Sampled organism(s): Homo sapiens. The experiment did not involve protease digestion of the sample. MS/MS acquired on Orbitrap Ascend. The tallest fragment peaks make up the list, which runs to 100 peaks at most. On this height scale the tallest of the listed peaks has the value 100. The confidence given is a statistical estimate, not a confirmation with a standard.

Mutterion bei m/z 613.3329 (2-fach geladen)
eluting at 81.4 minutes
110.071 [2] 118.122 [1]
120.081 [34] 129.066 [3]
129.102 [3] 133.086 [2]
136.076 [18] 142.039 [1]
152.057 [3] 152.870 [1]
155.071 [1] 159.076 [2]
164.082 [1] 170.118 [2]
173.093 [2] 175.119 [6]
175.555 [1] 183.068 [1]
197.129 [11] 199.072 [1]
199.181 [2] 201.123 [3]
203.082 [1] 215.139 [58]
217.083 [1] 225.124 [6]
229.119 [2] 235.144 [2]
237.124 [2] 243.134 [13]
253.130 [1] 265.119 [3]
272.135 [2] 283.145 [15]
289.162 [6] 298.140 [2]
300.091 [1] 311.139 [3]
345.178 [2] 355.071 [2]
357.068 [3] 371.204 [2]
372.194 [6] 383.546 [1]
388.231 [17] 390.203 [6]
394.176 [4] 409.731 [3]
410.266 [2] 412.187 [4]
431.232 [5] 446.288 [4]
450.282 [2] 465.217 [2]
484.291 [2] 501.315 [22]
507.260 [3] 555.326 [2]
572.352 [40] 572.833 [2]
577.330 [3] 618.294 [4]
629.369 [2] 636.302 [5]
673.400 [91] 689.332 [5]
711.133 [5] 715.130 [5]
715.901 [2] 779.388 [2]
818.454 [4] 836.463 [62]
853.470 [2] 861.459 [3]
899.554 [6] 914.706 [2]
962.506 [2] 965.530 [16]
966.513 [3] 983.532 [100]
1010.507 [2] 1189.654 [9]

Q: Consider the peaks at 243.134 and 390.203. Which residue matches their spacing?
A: The gap amounts to 147.069; the matching residue is phenylalanine (F) at residue mass 147.068.

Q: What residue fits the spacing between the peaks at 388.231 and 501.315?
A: The match is leucine or isoleucine (L/I): gap 113.084, residue mass 113.084.

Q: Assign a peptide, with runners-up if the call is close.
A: EIFYTAIVNR
Estimated probability: 99%
Also possible: none in contention

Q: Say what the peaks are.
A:
- 983.532: y8
- 673.400: y6
- 836.463: y7
- 215.139: a2
- 572.352: y5
- 120.081: F immonium
- 501.315: y4
- 136.076: Y immonium
- 388.231: y3
- 965.530: y8-H2O
- 283.145: int. FY-CO
- 243.134: b2
- 372.194: b3-H2O
- 289.162: y2
- 225.124: b2-H2O
- 390.203: b3
- 175.119: y1
- 636.302: b5-H2O
- 818.454: y7-H2O
- 412.187: int. FYT
- 394.176: int. FYT-H2O
- 966.513: y8-NH3
- 311.139: int. FY
- 265.119: int. YT
- 409.731: y7-H2O^2+
- 272.135: y2-NH3
- 484.291: y4-NH3
- 371.204: y3-NH3
- 555.326: y5-NH3
- 173.093: int. TA
- 237.124: int. YT-CO